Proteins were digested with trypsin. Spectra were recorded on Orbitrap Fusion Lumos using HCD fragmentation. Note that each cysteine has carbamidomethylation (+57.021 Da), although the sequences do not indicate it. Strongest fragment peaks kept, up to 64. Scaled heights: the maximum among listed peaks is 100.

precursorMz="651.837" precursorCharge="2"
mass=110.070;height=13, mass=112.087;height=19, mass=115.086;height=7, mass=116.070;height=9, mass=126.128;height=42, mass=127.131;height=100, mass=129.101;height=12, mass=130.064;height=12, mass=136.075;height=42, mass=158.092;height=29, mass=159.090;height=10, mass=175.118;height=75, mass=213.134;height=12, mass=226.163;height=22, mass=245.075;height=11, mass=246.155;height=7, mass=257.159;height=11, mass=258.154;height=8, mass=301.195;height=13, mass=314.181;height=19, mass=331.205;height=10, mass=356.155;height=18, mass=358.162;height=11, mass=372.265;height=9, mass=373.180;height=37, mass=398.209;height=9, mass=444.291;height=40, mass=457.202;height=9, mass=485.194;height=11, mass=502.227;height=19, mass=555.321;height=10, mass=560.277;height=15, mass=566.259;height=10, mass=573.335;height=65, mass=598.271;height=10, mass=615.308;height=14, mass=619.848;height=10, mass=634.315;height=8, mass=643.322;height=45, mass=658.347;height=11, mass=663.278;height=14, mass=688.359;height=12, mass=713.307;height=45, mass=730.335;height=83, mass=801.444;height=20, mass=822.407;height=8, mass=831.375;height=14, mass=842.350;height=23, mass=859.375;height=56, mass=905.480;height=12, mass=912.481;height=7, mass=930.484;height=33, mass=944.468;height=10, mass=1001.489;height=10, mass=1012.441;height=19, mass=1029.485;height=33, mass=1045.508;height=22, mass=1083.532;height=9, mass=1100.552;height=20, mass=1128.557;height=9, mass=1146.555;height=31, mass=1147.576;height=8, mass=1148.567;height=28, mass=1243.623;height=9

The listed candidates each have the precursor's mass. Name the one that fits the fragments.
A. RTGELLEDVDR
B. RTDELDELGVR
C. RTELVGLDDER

B
Matching the b and y ions to the spectrum gives 5 for A, 17 for B and 5 for C.

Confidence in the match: 99%
Peaks accounted for:
| m/z | ion |
|---|---|
| 175.118 | y1 |
| 331.205 | y3 |
| 444.291 | y4 |
| 573.335 | y5 |
| 688.359 | y6 |
| 801.444 | y7 |
| 930.484 | y8 |
| 1045.508 | y9 |
| 1146.555 | y10 |
| 258.154 | b2 |
| 373.180 | b3 |
| 502.227 | b4 |
| 615.308 | b5 |
| 730.335 | b6 |
| 859.375 | b7 |
| 1029.485 | b9 |
| 1128.557 | b10 |
| 158.092 | y1-17 |
| 257.159 | y2-17 |
| 314.181 | y3-17 |
| 555.321 | y5-18 |
| 912.481 | y8-18 |
| 356.155 | b3-17 |
| 485.194 | b4-17 |
| 713.307 | b6-17 |
| 842.350 | b7-17 |
| 1012.441 | b9-17 |
| 1001.489 | a9 |
| 1100.552 | a10 |
| 643.322 | prec-17^2+ |
| 245.075 | int DE |
| 358.162 | int DEL |
| 112.087 | immonium R-17 |